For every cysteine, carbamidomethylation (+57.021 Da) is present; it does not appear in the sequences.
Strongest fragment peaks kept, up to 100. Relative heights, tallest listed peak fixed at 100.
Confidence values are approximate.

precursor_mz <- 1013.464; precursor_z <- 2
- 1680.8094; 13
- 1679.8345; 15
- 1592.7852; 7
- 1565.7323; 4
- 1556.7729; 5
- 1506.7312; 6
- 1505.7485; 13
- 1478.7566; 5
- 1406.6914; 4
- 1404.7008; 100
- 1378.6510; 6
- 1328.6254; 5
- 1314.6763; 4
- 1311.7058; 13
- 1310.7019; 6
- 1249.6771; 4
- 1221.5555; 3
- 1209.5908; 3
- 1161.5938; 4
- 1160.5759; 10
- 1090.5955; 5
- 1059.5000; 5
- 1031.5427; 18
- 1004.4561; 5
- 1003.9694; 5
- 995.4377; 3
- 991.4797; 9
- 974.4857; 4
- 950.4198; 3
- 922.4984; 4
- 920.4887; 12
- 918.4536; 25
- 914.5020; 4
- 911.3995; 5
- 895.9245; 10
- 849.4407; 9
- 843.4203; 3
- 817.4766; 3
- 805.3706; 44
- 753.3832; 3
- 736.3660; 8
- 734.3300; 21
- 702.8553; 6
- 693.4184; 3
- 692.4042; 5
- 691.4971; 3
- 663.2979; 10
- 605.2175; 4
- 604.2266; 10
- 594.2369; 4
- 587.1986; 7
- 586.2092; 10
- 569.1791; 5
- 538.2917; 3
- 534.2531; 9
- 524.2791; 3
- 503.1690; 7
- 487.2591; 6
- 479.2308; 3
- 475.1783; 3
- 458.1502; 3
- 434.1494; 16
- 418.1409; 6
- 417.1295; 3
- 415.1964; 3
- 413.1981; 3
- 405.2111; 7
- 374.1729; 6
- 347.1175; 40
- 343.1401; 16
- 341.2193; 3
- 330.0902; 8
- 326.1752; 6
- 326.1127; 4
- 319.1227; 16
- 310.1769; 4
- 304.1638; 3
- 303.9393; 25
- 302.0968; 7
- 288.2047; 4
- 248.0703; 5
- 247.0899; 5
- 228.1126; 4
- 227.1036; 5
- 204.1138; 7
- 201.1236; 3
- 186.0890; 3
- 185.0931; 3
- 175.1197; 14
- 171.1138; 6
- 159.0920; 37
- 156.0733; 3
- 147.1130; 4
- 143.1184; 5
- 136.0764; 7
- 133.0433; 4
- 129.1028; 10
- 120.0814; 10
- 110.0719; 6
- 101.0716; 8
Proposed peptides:
#1 WCSSTPFELIAAEETER 99%
PTMs: only the fixed ones
Calculated monoisotopic mass: 2024.9150 Da
Bond coverage: 14 of 16
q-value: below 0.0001
Protein match: Maturin (Mturn, Q8CGA4)
Location: 13-29
Protein's organism: Mus musculus
Order taken from the database: W1-C2, P6-F7
Fragment ions:
1404.70 → y12
805.37 → y7
347.12 → b2
159.09 → Imm-W
918.45 → y8
734.33 → y6
1031.54 → y9
319.12 → a2
434.15 → b3
1679.83 → y15
175.12 → y1
1505.75 → y13
1160.58 → y10
120.08 → Imm-F
663.30 → y5
604.23 → b5-H2O
534.25 → y4
1592.79 → y14
503.17 → b4-H2O
405.21 → y3
702.86 → y12²⁺
374.17 → internal-PFE
487.26 → internal-PFEL
248.07 → internal-CS
1004.46 → parent-H2O²⁺
133.04 → Imm-C(cam)
1221.56 → b10
753.38 → y13²⁺
304.16 → y2

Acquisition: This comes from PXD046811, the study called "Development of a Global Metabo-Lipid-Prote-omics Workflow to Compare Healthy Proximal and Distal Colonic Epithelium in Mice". Organism(s): Mus musculus. Experimental condition: genotype: wild type; health: healthy. Digestion protease: trypsin. Mass spectrometer Q Exactive HF-X, fragmentation HCD.